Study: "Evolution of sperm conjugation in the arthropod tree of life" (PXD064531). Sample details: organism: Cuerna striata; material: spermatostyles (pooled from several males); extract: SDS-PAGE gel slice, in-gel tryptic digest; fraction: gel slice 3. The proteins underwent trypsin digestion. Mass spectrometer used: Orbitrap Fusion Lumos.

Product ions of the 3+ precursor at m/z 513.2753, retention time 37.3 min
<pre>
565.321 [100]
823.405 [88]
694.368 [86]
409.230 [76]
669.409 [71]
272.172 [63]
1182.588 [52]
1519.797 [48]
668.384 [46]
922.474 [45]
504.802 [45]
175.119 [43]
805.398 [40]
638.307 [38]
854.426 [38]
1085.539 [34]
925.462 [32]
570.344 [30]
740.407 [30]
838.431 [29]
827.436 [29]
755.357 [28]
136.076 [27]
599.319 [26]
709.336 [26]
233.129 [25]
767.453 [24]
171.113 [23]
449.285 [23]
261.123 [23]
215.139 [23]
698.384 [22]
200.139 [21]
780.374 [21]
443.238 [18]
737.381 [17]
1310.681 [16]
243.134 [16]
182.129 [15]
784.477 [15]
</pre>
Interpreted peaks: y1 175.12; y2 272.17; y3 409.23; y5 565.32; y6 694.37; y7 823.41; y8 922.47; y9 1085.54; y10 1182.59; y11 1310.68; y7-18 805.40; b5-17 599.32; b6-17 698.38; b7-17 827.44; a2 200.14; internal PY-28 233.13; internal PY 261.12; immonium Y 136.08
Matches:
1. QVKPYVEEGVHPR	secure, 99%
Modifications: none
Elemental formula: C69H108N20O20
Explained intensity: 55%
Backbone bonds with an ion: 10 of 12
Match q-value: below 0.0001
Protein match: T-complex protein 1 subunit eta (g.26157, A0A1B6F0B1)